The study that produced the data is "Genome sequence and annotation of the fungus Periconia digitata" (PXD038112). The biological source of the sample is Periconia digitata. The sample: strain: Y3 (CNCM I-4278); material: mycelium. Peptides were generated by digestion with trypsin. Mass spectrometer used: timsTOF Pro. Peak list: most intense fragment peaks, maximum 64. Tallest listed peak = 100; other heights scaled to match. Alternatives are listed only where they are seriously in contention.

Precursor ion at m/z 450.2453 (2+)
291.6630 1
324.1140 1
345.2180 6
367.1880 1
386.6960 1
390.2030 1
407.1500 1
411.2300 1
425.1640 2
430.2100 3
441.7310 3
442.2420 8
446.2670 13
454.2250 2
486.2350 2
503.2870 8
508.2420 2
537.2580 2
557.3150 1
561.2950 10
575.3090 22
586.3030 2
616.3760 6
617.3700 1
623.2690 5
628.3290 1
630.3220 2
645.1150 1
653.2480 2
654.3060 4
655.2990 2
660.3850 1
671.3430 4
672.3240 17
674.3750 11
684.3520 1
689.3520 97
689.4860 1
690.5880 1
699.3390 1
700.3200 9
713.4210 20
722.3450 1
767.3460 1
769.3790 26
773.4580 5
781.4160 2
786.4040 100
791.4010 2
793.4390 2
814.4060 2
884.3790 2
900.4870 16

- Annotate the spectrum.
  345.2180 -> y3 +LGR, 446.2670 -> y4 +T, 575.3090 -> y5 +E, 689.3520 -> y6 +N, 786.4040 -> y7 +P, 454.2250 -> b4, 671.3430 -> y6-H2O, 672.3240 -> y6-NH3, 769.3790 -> y7-NH3, 537.2580 -> b5-H2O, 441.7310 -> parent-NH3²⁺

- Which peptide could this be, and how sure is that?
  1) LPNETLGR [0.99]